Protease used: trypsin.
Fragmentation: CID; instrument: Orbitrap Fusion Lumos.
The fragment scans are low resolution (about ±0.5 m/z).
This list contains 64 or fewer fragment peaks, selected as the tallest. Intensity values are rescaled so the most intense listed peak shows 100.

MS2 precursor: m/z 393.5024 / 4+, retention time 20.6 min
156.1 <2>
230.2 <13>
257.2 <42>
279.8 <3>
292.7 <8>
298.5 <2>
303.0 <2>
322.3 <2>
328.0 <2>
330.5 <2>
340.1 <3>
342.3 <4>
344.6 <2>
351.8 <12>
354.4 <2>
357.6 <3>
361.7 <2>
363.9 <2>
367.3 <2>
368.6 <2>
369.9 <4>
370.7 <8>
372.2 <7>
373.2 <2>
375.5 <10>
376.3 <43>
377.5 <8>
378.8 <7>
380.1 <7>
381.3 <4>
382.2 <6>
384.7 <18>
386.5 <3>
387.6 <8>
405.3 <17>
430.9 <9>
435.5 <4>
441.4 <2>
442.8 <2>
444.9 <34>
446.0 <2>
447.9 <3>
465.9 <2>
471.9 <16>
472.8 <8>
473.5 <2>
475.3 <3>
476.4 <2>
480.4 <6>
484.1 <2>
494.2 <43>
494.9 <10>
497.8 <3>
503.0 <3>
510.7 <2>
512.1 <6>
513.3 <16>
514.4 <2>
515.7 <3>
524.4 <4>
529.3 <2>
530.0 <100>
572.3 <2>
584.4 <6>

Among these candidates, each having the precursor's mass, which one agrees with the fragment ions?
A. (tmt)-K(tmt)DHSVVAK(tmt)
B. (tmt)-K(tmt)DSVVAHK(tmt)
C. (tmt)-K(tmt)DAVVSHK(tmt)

B, sequence (tmt)-K(tmt)DSVVAHK(tmt).

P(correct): 98%
Ions assigned:
- 376.3: y1
- 513.3: y2
- 257.2: y2^2
- 584.4: y3
- 351.8: b2^2
- 444.9: b4^2
- 494.2: b5^2
- 530.0: b6^2
- 514.4: y2 13C